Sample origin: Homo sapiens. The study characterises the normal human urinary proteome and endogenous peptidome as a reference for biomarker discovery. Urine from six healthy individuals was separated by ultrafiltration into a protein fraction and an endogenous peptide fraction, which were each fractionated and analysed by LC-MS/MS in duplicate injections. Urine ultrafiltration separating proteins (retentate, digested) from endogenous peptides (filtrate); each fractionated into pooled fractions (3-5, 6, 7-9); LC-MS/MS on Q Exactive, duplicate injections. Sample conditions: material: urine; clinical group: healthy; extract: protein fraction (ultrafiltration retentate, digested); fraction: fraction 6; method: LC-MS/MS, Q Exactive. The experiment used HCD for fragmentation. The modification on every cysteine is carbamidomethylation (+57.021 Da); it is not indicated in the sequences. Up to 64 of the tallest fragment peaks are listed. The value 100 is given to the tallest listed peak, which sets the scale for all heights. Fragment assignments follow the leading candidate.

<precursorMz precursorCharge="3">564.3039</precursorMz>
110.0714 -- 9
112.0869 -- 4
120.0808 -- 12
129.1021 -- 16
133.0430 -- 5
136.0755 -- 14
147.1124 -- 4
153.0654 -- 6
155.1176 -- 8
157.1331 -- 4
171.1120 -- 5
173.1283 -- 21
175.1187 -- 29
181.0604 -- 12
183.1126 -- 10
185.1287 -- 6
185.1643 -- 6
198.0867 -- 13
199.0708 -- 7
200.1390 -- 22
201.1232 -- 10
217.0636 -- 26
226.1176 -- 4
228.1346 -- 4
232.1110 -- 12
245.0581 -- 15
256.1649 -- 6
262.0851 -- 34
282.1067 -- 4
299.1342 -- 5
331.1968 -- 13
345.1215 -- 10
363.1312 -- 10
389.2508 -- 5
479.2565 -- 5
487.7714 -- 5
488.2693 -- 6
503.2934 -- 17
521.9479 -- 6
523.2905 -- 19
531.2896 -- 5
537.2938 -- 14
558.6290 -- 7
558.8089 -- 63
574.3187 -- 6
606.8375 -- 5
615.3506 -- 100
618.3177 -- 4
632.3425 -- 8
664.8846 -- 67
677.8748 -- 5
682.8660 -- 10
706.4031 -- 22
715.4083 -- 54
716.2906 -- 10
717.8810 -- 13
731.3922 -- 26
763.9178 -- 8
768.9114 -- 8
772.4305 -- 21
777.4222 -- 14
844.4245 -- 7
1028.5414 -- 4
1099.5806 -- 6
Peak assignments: imm(R-NH3) 112.0869 | int(IA-CO) 157.1331 | int(TV-CO) 173.1283 | y1 175.1187 | int(TV-H2O) 183.1126 | int(IA) 185.1287 | b2-CH4SO 198.0867 | int(IN-CO) 200.1390 | int(TV) 201.1232 | int(IN) 228.1346 | b2-NH3 245.0581 | int(IAA) 256.1649 | b2 262.0851 | b3-CH4SO 299.1342 | b3-H2O 345.1215 | b3 363.1312 | y8-NH3^2+ 479.2565 | y8^2+ 487.7714 | y8^2+ 13C 488.2693 | y4 503.2934 | y9^2+ 523.2905 | b10^2+ 537.2938 | p-NH3^3+ 558.6290 | y10^2+ 558.8089 | y11-NH3^2+ 606.8375 | y11^2+ 615.3506 | y5 618.3177 | y12^2+ 664.8846 | y13-H2O^2+ 706.4031 | y13^2+ 715.4083 | y14-NH3^2+ 763.9178 | y14^2+ 772.4305 | y7-NH3 844.4245 | y9-NH3 1028.5414 | y10-NH3 1099.5806
Peptide call: M(+15.99)NTVIAALSRDTINR, firm
Calculated mass: 1689.8832 Da; Precursor mass error: +3.9 ppm; Intensity explained: 70%; Backbone bonds with an ion: 10 of 14; Neutral mass: 1689.890 Da